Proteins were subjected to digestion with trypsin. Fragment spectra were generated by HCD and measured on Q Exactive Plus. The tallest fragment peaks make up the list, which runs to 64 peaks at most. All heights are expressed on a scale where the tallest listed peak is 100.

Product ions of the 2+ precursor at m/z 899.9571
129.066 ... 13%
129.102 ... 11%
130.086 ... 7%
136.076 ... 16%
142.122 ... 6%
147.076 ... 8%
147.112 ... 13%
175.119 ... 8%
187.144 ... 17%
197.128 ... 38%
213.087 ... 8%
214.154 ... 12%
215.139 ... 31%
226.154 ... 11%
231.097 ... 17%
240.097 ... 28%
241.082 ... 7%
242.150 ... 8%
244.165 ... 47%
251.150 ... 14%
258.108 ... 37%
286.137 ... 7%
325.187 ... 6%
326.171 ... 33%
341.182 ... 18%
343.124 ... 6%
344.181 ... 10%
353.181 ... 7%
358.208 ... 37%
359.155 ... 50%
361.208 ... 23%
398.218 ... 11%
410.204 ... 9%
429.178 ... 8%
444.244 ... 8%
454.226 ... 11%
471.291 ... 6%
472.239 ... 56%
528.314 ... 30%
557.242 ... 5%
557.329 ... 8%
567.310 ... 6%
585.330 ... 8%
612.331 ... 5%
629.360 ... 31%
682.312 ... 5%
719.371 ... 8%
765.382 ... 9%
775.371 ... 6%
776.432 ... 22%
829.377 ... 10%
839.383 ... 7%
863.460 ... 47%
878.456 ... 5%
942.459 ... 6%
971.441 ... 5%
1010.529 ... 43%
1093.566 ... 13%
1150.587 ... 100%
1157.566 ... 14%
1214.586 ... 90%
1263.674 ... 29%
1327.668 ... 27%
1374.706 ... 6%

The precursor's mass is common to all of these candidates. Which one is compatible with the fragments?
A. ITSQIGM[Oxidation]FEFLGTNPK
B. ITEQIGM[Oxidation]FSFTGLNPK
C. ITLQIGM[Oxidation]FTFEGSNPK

The peptide is ITEQIGM[Oxidation]FSFTGLNPK (B). In terms of matched b and y ions, the counts are 6 for A, 15 for B and 4 for C.

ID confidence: firm
Peak identities: [(129.102, "y1-H2O"), (130.086, "y1-NH3"), (147.112, "y1"), (187.144, "a2"), (197.128, "b2-H2O"), (213.087, "int(TE-H2O)"), (214.154, "int(QI-CO)"), (215.139, "b2"), (226.154, "y2-H2O"), (231.097, "int(TE)"), (240.097, "int(EQ-H2O)"), (242.150, "int(QI)"), (244.165, "y2"), (258.108, "int(EQ)"), (325.187, "int(LNP)"), (326.171, "b3-H2O"), (341.182, "y3-NH3"), (344.181, "b3"), (358.208, "y3"), (359.155, "int(TEQ)"), (444.244, "a4"), (454.226, "b4-H2O"), (471.291, "y4"), (472.239, "b4"), (528.314, "y5"), (567.310, "b5-H2O"), (612.331, "y6-NH3"), (629.360, "y6"), (776.432, "y7"), (863.460, "y8"), (1010.529, "y9"), (1093.566, "y10-CH4SO"), (1150.587, "y11-CH4SO"), (1157.566, "y10"), (1214.586, "y11"), (1263.674, "y12-CH4SO"), (1327.668, "y12")]